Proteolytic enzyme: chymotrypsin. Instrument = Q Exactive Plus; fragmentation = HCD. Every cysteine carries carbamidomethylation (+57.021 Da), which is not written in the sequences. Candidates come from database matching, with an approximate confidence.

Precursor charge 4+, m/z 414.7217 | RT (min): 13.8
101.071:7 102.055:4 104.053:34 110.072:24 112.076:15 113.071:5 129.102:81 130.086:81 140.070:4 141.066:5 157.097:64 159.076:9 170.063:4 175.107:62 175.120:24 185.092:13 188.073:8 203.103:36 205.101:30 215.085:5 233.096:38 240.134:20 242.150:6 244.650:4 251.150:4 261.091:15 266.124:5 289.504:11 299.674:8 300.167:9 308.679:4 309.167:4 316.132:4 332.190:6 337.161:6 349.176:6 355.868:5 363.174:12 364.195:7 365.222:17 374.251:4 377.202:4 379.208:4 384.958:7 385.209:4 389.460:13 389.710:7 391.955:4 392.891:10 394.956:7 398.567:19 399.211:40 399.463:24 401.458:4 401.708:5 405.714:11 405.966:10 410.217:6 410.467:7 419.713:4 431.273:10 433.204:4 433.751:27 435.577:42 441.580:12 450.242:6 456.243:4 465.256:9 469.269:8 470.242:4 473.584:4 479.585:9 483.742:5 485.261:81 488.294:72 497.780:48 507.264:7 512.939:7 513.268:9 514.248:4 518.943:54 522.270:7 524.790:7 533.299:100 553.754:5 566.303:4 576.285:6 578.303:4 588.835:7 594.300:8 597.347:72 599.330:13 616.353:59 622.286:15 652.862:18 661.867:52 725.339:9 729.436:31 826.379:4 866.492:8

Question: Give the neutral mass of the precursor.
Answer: The expression (m/z − 1.00728) × 4 evaluates to 1654.858 Da.

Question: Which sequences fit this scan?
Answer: TTMEKAGAHLQGGAKR - 0.99

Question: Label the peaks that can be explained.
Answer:
immonium Q: 101.07
immonium E: 102.06
immonium M: 104.05
immonium H: 110.07
a2: 175.11
y1: 175.12
b2-H2O: 185.09
b2: 203.10
internal TM-CO: 205.10
internal TM-H2O: 215.09
internal TM: 233.10
internal LQ: 242.15
y5^2: 244.65
internal HL: 251.15
internal ME: 261.09
internal GAH: 266.12
y8^3: 289.50
y6-NH3^2: 300.17
y6^2: 308.68
b3-H2O: 316.13
y10^3: 332.19
internal AGAH: 337.16
y11^3: 355.87
y14^4: 364.20
y7^2: 365.22
y3: 374.25
internal HLQ: 379.21
y15^4: 389.46
y15^4 iso1: 389.71
y12^3: 398.57
p-H2O^4: 410.22
p-NH3^4: 410.47
y4: 431.27
y8^2: 433.75
y13^3: 441.58
internal AHLQ: 450.24
y9^2: 469.27
y14^3: 485.26
y5: 488.29
y10^2: 497.78
y15^3: 518.94
y11-NH3^2: 524.79
y11^2: 533.30
y12-NH3^2: 588.84
y12^2: 597.35
y6-NH3: 599.33
y6: 616.35
y13-H2O^2: 652.86
y13^2: 661.87
y7: 729.44
y8: 866.49